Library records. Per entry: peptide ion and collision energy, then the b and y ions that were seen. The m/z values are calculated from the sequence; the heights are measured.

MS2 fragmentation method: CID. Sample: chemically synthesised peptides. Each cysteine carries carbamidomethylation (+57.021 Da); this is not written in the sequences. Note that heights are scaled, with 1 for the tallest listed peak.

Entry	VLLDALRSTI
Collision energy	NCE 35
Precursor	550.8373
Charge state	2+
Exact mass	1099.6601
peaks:
213.160 0.260 <b2>
233.150 0.040 <y2>
320.182 0.060 <y3>
326.244 0.090 <b3>
391.250 0.040 <b7^2+>
434.766 0.010 <b8^2+>
441.271 0.110 <b4>
444.761 0.240 <y8^2+>
476.283 1.000 <y4>
485.290 0.530 <b9^2+>
501.303 0.040 <y9^2+>
512.308 0.170 <b5>
589.367 0.300 <y5>
625.392 0.160 <b6>
660.404 0.220 <y6>
775.431 0.500 <y7>
781.493 0.290 <b7>
868.525 0.100 <b8>
888.515 0.890 <y8>
969.573 0.260 <b9>
1001.599 0.030 <y9>

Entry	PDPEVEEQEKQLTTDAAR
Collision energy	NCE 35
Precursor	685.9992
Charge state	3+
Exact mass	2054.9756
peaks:
213.087 0.010 <b2>
216.614 0.020 <y4^2+>
246.156 0.040 <y2>
310.140 0.040 <b3>
317.193 0.100 <y3>
374.203 0.030 <y7^2+>
432.220 0.210 <y4>
438.233 0.080 <y8^2+>
439.182 0.050 <b4>
502.280 0.130 <y9^2+>
533.268 0.400 <y5>
538.251 0.100 <b5>
566.801 0.090 <y10^2+>
591.270 0.210 <b10^2+>
630.831 0.030 <y11^2+>
634.315 1.000 <y6>
655.299 0.630 <b11^2+>
667.293 0.490 <b6>
695.352 0.030 <y12^2+>
711.841 0.240 <b12^2+>
747.400 0.390 <y7>
759.873 0.050 <y13^2+>
762.365 0.210 <b13^2+>
796.336 0.120 <b7>
809.408 0.050 <y14^2+>
812.889 0.100 <b14^2+>
870.402 0.130 <b15^2+>
873.929 0.060 <y15^2+>
875.458 0.220 <y8>
905.921 0.120 <b16^2+>
922.455 0.060 <y16^2+>
924.395 0.140 <b8>
941.439 0.090 <b17^2+>
979.969 0.030 <y17^2+>
1053.437 0.080 <b9>
1132.596 0.010 <y10>
1181.532 0.090 <b10>
1309.591 0.020 <b11>

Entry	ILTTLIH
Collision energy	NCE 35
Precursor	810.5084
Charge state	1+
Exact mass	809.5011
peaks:
269.161 0.170 <y2>
328.223 0.100 <b3>
382.245 0.080 <y3>
429.271 0.300 <b4>
483.293 0.110 <y4>
542.355 1.000 <b5>
584.340 0.180 <y5>
655.439 0.490 <b6>
697.424 0.250 <y6>

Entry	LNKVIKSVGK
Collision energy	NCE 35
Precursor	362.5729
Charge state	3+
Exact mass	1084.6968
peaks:
147.113 0.053 <y1>
204.134 0.105 <y2>
228.134 0.105 <b2>
259.668 0.053 <y5^2+>
303.203 0.053 <y3>
348.742 0.211 <b6^2+>
356.229 0.263 <b3>
390.235 0.421 <y4>
429.792 0.474 <y8^2+>
441.792 0.211 <b8^2+>
455.298 0.105 <b4>
470.303 0.211 <b9^2+>
486.814 1.000 <y9^2+>
518.330 0.105 <y5>
568.382 0.158 <b5>
631.414 0.105 <y6>
730.482 0.105 <y7>

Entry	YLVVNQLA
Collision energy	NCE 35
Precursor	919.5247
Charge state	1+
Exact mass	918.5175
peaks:
331.198 0.010 <y3>
376.223 0.030 <b3>
445.241 0.090 <y4>
475.292 0.030 <b4>
544.309 0.110 <y5>
589.334 0.080 <b5>
643.377 0.080 <y6>
717.393 0.410 <b6>
830.477 1.000 <b7>

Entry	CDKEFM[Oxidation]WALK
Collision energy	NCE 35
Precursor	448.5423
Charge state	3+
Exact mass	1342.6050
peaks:
147.113 0.136 <y1>
259.160 0.076 <y4^2+>
260.197 0.136 <y2>
267.105 0.045 <b4^2+>
276.065 0.106 <b2>
331.234 0.258 <y3>
332.678 0.197 <y5^2+>
340.639 0.076 <b5^2+>
404.160 0.121 <b3>
406.212 0.167 <y6^2+>
414.157 0.288 <b6^2+>
470.733 0.015 <y7^2+>
507.196 0.182 <b7^2+>
517.313 1.000 <y4>
533.202 0.106 <b4>
534.781 0.258 <y8^2+>
542.715 0.288 <b8^2+>
592.294 0.273 <y9^2+>
599.257 0.136 <b9^2+>
664.349 0.288 <y5>
680.271 0.091 <b5>
811.417 0.045 <y6>
827.306 0.061 <b6>
1084.423 0.030 <b8>